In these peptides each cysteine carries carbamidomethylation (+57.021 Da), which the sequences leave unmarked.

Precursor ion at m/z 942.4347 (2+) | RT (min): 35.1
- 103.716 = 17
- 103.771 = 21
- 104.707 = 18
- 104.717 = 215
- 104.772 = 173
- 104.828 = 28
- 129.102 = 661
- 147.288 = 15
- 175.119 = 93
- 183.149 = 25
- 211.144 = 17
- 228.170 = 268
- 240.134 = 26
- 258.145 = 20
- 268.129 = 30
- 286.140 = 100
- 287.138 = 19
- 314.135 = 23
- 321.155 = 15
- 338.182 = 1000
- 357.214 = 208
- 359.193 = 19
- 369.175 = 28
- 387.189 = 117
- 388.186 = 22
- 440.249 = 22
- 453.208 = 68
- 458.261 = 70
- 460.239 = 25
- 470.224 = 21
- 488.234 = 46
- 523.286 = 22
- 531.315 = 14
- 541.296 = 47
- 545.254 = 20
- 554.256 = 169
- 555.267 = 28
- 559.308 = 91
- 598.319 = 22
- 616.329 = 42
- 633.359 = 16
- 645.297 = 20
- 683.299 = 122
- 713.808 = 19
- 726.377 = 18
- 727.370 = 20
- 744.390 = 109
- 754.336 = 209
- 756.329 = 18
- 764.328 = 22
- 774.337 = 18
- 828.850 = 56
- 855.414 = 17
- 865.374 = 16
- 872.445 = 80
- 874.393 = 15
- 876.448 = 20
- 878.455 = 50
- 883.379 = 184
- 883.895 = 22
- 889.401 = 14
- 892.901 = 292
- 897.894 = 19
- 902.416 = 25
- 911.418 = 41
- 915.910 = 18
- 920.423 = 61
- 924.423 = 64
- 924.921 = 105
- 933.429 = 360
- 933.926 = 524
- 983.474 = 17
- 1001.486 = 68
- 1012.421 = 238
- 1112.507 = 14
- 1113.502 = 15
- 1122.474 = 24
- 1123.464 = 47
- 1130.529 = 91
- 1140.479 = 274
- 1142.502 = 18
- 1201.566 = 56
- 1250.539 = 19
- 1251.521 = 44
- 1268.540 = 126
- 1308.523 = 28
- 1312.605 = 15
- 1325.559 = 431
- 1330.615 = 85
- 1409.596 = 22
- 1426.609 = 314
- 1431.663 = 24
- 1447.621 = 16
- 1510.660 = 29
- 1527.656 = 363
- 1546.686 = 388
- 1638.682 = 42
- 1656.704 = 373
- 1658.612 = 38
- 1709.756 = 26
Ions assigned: 175.119: y_1+; 338.182: y_2+; 453.208: y_3+; 554.256: y_4+; 683.299: y_5+; 754.336: y_6+; 883.379: y_7+; 1012.421: y_8+; 1140.479: y_9+; 1268.540: y_10+; 1325.559: y_11+; 1426.609: y_12+; 713.808: y_12++; 1527.656: y_13+; 764.328: y_13++; 1656.704: y_14+; 828.850: y_14++; 892.901: y_15++; 228.170: b_2+; 357.214: b_3+; 458.261: b_4+; 559.308: b_5+; 616.329: b_6+; 744.390: b_7+; 872.445: b_8+; 1001.486: b_9+; 1130.529: b_10+; 1201.566: b_11+; 1330.615: b_12+; 1431.663: b_13+; 1546.686: b_14+; 1709.756: b_15+; 321.155: y_2-NH3+; 865.374: y_7-H2O+; 1122.474: y_9-H2O+; 1123.464: y_9-NH3+; 1250.539: y_10-H2O+; 1251.521: y_10-NH3+; 1308.523: y_11-NH3+; 1638.682: y_14-H2O+; 883.895: y_15-H2O++; 211.144: b_2-NH3+; 440.249: b_4-H2O+; 541.296: b_5-H2O+; 598.319: b_6-H2O+; 726.377: b_7-H2O+; 855.414: b_8-NH3+; 983.474: b_9-H2O+; 1113.502: b_10-NH3+; 1312.605: b_12-H2O+; 531.315: a_5+; 933.429: parent-H2O++; 933.926: parent-NH3++; 240.134: int KE-H2O; 258.145: int KE; 359.193: int KET; 460.239: int KETT
Likeliest peptide: VKETTGQQEEAETDYR
Assignment confidence: 99%
Modifications: none
Elemental formula: C77H122N22O33
Precursor mass error: +0.2 ppm
Intensity explained: 76%
Backbone bonds with an ion: 15 of 15
Neutral mass: 1882.855 Da

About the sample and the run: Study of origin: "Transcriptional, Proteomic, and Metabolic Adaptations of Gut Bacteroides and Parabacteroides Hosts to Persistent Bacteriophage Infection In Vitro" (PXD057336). enzyme=trypsin. Spectra were acquired by HCD fragmentation; the instrument was Orbitrap Exploris 480.